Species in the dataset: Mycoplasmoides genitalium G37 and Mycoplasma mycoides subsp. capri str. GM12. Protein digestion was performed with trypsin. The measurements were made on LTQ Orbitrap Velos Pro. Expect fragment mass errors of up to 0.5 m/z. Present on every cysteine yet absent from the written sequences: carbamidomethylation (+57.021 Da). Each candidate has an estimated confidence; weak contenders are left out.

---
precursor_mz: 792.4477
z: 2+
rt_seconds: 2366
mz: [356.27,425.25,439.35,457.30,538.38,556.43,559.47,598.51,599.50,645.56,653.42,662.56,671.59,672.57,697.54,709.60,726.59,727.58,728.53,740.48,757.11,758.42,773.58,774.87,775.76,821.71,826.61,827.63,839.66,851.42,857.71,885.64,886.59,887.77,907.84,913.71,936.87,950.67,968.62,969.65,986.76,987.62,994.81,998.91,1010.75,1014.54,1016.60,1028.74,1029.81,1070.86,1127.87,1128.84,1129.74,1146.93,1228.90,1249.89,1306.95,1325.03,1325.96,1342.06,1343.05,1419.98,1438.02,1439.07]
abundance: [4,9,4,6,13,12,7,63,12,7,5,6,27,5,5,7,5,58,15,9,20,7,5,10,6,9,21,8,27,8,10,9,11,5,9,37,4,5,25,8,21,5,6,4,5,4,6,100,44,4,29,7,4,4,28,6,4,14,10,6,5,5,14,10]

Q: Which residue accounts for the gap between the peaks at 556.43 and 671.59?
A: A residue mass of 115.03, that of aspartate (D), matches the observed gap of 115.16.

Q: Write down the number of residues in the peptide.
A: The peptide is 14 residues long.

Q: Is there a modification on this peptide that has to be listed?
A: No modifications to list.

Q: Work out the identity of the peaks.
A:
m/z 598.51: y5
m/z 727.58: y6
m/z 826.61: y7
m/z 913.71: y8
m/z 1028.74: y9
m/z 1127.87: y10
m/z 1228.90: y11
m/z 1342.06: y12
m/z 556.43: b5
m/z 671.59: b6
m/z 857.71: b8
m/z 986.76: b9
m/z 1438.02: b13
m/z 709.60: y6-H2O
m/z 1010.75: y9-H2O
m/z 439.35: b4-H2O
m/z 653.42: b6-H2O
m/z 839.66: b8-H2O
m/z 968.62: b9-H2O
m/z 1306.95: b12-H2O
m/z 1419.98: b13-H2O
m/z 1325.03: b12 or y12-NH3
m/z 599.50: y5 iso1
m/z 672.57: b6 iso1
m/z 728.53: y6 iso1
m/z 827.63: y7 iso1
m/z 969.65: b9-H2O iso1
m/z 987.62: b9 iso1
m/z 1029.81: y9 iso1
m/z 1128.84: y10 iso1
m/z 1343.05: y12 iso1
m/z 1439.07: b13 iso1

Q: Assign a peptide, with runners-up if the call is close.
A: LELTVDSVEPQIIK (prob. 0.99)

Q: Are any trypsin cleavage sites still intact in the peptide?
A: No site was missed.